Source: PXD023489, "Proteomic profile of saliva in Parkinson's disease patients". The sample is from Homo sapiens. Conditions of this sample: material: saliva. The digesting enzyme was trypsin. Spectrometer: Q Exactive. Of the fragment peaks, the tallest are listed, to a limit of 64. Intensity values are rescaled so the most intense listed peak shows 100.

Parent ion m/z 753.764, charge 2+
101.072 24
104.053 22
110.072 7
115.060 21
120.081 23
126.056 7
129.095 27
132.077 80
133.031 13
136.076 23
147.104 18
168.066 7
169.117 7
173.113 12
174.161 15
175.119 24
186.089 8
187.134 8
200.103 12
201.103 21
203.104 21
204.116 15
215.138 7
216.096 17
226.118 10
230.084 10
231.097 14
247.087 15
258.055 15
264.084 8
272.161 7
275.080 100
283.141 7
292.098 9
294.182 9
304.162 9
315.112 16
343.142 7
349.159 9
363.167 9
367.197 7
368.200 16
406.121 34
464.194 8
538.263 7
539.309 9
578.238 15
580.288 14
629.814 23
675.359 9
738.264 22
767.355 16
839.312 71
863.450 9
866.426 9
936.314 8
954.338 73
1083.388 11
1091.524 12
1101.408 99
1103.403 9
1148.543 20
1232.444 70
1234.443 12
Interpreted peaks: 175.119 (y1 +R), 304.162 (y2 +E), 464.194 (y3 +C(+57.02)), 578.238 (y4 +N), 738.264 (y5 +C(+57.02)), 839.312 (y6 +T), 954.338 (y7 +D), 1101.408 (y8 +F), 1232.444 (y9 +M), 275.080 (b2 +NC(+57.02)), 406.121 (b3 +M), 1083.388 (y8-H2O), 258.055 (b2-NH3), 247.087 (a2), 104.053 (imm M), 120.081 (imm F)
Hits:
1. NC(+57.02)MFDTC(+57.02)NC(+57.02)ER	almost certain
PTMs: carbamidomethylation on C2, carbamidomethylation on C7 and carbamidomethylation on C9; Chemical formula: C56H87N19O22S4; Calculated mass: 1505.5156 Da; Cleavages seen: 9 of 10; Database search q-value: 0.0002; Neutral mass: 1505.513 Da; Specificity: one end was not made by the enzyme; Order not shown by the fragments: N1-C2